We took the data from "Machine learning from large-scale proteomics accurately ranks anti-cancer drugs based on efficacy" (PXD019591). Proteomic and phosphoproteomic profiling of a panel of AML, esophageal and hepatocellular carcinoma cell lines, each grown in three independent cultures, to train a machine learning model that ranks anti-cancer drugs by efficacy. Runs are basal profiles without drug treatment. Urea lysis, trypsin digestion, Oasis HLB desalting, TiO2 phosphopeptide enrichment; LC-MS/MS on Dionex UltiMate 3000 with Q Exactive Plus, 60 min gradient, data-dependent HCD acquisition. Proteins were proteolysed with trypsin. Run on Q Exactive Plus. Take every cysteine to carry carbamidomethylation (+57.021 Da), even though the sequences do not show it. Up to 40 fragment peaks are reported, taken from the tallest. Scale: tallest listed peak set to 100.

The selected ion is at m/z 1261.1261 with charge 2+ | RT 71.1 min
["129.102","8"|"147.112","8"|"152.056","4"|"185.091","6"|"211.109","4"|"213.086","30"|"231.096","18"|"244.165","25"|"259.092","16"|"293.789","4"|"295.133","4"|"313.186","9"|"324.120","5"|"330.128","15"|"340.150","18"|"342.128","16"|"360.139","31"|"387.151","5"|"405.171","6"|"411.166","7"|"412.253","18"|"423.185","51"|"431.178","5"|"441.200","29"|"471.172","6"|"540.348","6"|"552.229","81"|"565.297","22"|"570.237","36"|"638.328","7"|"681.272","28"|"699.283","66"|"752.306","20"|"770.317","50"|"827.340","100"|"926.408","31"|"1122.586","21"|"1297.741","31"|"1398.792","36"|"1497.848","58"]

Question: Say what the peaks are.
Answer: y1 +K (147.112), y2 +P (244.165), y3 +S[Phospho] (411.166), y5 +KV (638.328), y10 (1122.586), b2 +[Gln->pyro-Glu]-QV (211.109), b3 +E (340.150), b4 +T (441.200), b5 +E (570.237), b6 +E (699.283), b7 +A (770.317), b8 +G (827.340), b9 +V (926.408), y1-H2O (129.102), y3-H3PO4 (313.186), y4-H3PO4 (412.253), y5-H3PO4 (540.348), y13-H3PO4 (1297.741), y14-H3PO4 (1398.792), y15-H3PO4 (1497.848), b4-H2O (423.185), b5-H2O (552.229), b6-H2O (681.272), b7-H2O (752.306), internal-ET-H2O (213.086), internal-ET (231.096), internal-EE (259.092), internal-EEA (330.128), internal-ETE-H2O (342.128), internal-ETE (360.139), internal-EEAG (387.151), internal-TEEA (431.178)

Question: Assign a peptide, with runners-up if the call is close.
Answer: [Gln->pyro-Glu]-QVETEEAGVVTTATASVNLKVS[Phospho]PK, 99%

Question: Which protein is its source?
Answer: PC4 and SFRS1-interacting protein (PSIP1, O75475), residues 156 to 179.

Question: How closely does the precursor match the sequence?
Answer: Theory gives m/z 1261.1253; the error is then +0.6 ppm.